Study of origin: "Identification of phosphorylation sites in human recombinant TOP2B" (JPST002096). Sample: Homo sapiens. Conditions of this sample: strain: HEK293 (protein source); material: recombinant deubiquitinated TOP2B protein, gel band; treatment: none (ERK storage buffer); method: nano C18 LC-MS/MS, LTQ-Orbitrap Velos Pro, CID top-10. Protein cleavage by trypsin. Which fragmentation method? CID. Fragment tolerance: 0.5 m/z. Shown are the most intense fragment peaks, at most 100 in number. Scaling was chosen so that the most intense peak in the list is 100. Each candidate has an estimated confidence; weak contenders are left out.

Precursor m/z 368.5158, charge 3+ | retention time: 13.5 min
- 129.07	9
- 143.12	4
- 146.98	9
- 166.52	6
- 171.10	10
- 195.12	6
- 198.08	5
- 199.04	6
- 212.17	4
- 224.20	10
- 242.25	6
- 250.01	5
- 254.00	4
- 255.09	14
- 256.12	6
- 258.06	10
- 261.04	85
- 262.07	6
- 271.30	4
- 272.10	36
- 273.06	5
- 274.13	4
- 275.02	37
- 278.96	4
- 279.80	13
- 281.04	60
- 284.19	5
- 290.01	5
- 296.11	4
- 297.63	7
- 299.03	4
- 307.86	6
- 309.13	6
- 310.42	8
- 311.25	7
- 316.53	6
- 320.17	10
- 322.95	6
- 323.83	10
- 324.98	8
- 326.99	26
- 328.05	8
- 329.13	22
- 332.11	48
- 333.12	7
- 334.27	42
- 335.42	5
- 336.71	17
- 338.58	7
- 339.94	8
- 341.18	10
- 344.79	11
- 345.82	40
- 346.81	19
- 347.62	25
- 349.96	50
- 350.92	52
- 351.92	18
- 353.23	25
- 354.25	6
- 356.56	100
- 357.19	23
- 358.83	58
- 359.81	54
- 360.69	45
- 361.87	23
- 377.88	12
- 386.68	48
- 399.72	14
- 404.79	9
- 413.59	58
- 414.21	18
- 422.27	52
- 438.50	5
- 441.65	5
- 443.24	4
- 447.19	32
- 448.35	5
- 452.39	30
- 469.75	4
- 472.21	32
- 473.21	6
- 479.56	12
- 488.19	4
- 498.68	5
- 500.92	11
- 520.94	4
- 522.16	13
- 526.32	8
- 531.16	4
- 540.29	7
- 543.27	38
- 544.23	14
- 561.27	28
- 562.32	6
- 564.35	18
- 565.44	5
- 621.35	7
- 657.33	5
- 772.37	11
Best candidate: KLDDANDAGGK
Est. probability: 99%
Other contenders: n/a
Bond coverage: 9 of 10
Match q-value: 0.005
Source protein: DNA topoisomerase 2-beta (TOP2B, Q02880)
Termini: one end was not made by the enzyme
Residues the ladder does not order: none
What each peak is:
129.07 y1-H2O
146.98 y1
224.20 y5++ or b2-H2O
242.25 b2
261.04 y3
272.10 b5++
281.04 y6++
320.17 b6-H2O++
329.13 b6++ or a3
332.11 y4
357.19 b3
377.88 b7-H2O++
386.68 b7++
422.27 b8++
447.19 y5
448.35 y5 isotope
472.21 b4
473.21 b4 isotope
488.19 y10++
543.27 b5
544.23 b5 isotope
561.27 y6
562.32 y6 isotope
657.33 b6
772.37 b7